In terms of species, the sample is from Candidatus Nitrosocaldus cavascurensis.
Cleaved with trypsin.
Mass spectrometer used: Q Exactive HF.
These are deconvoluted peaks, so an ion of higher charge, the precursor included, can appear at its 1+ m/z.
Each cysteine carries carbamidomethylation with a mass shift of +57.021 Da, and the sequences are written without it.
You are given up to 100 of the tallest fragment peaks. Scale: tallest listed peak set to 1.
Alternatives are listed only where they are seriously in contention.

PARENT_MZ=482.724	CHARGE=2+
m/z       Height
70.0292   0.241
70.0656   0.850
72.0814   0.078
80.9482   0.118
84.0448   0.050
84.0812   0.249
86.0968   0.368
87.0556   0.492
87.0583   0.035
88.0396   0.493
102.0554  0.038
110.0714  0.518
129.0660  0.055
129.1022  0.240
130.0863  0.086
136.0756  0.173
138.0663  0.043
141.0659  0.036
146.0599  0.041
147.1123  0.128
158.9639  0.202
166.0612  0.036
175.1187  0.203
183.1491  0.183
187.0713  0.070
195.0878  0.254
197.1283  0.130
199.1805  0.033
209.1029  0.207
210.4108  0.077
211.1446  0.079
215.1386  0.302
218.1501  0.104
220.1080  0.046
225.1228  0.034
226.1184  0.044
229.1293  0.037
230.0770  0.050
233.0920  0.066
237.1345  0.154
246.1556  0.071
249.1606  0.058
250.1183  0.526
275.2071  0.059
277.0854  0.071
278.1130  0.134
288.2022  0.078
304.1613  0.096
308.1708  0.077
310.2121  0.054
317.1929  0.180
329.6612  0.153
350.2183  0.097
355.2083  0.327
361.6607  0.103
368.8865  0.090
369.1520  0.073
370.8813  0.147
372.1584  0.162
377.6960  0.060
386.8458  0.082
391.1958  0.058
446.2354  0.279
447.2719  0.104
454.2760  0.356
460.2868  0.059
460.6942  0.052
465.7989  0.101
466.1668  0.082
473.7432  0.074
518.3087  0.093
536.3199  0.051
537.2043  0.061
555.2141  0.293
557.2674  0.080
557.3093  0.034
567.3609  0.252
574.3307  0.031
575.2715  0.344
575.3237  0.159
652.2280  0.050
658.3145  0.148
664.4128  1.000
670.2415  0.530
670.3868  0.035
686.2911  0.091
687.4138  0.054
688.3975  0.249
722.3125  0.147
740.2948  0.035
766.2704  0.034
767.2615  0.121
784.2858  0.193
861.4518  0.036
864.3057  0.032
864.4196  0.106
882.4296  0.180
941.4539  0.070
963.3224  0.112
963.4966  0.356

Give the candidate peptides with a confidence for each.
1. EIM(+15.99)EEAAR (99%)

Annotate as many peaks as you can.
84.0448: immonium E-H2O
86.0968: immonium L/I
102.0554: a1
175.1187: y1
215.1386: a2
225.1228: b2-H2O
229.1293: y2-NH3
246.1556: y2
317.1929: y3
329.6612: y6-CH4SO^2
361.6607: y6^2
372.1584: b3-H2O
446.2354: y4
557.2674: y5-H2O
575.2715: y5
658.3145: y6-CH4SO
722.3125: y6

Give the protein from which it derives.
Putative transcriptional regulator PadR-like family protein (NCAV_1504, A0A2K5ASP8), residues 35 to 42.